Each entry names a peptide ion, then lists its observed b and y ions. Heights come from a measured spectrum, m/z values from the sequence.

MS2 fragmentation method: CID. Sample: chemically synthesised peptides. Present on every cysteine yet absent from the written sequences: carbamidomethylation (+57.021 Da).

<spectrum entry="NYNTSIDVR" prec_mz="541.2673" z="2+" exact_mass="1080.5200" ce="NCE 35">
<mz>175.119 274.187 278.114 389.214 392.156 402.714 484.246 493.204 502.298 580.236 589.330 690.378 693.320 804.421 808.347 907.416</mz>
<abundance>40 280 400 170 70 20 140 170 140 40 270 300 60 999 180 30</abundance>
<label>"y1" "y2" "b2" "y3" "b3" "y7^2" "y8^2" "b4" "y4" "b5" "y5" "y6" "b6" "y7" "b7" "b8"</label>
</spectrum>

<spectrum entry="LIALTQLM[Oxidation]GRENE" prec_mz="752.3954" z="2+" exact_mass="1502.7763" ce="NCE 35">
<mz>227.175 262.103 298.213 376.156 391.146 411.297 512.344 547.247 557.326 604.269 621.847 639.311 640.403 678.869 695.853 864.388 900.522 957.544 992.447 1093.494 1113.645 1206.578 1242.688 1277.615</mz>
<abundance>82 71 214 10 92 153 92 184 112 999 184 367 255 918 41 500 438 102 296 591 520 173 347 194</abundance>
<label>"b2" "y2" "b3" "y6^2" "y3" "b4" "b5" "y4" "b10^2" "y5" "b11^2" "y11^2" "b6" "b12^2" "y12^2" "y7" "b8" "b9" "y8" "y9" "b10" "y10" "b11" "y11"</label>
</spectrum>

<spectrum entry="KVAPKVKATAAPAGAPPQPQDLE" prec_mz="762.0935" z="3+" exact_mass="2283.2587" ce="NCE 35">
<mz>533.343 601.283 617.388 729.341 778.470 826.394 842.499 891.025 923.447 955.055 993.536 994.484 1012.568 1029.055 1051.505 1065.678 1069.110 1078.589 1219.595 1361.826</mz>
<abundance>70 280 40 90 20 10 999 10 350 110 20 20 160 30 10 20 40 70 30 20</abundance>
<label>"b11^2" "y5" "b13^2" "y6" "b17^2" "y7" "b18^2" "b19^2" "y8" "b20^2" "y20^2" "y9" "b21^2" "y21^2" "y10" "b11" "b22^2" "y22^2" "y12" "b15"</label>
</spectrum>